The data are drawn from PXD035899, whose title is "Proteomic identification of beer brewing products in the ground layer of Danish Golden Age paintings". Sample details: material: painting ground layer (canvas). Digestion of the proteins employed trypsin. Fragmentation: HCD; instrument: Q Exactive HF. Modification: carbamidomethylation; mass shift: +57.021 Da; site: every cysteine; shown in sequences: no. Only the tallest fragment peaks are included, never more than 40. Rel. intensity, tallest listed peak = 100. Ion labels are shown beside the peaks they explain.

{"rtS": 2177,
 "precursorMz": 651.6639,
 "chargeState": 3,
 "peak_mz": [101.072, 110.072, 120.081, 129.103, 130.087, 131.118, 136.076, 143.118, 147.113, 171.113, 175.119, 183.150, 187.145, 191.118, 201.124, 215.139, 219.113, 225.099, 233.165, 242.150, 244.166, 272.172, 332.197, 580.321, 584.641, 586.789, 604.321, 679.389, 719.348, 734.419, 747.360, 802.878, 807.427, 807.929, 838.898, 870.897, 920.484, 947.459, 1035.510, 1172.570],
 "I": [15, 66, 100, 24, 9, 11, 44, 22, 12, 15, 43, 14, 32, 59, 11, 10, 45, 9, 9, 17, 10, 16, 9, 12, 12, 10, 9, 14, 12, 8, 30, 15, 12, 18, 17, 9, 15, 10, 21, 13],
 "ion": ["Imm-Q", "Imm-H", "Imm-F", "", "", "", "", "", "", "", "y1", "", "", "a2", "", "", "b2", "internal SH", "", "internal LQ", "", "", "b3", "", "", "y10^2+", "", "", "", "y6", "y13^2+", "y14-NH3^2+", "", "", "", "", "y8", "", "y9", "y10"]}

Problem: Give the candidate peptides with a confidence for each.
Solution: {"AFLQPSHHDADEIAFVR": 0.99}

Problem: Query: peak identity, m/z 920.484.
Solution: Ion: y8. m/z: 920.484. Corresponds to the last 8 residues (ADEIAFVR), charge 1+.

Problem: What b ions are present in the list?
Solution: b2 and b3.

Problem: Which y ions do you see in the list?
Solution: y1, y6, y8, y9, y10 and y13.

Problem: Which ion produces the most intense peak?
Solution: The peak at m/z 120.081 is assigned to Imm-F, which represents the immonium ion of phenylalanine.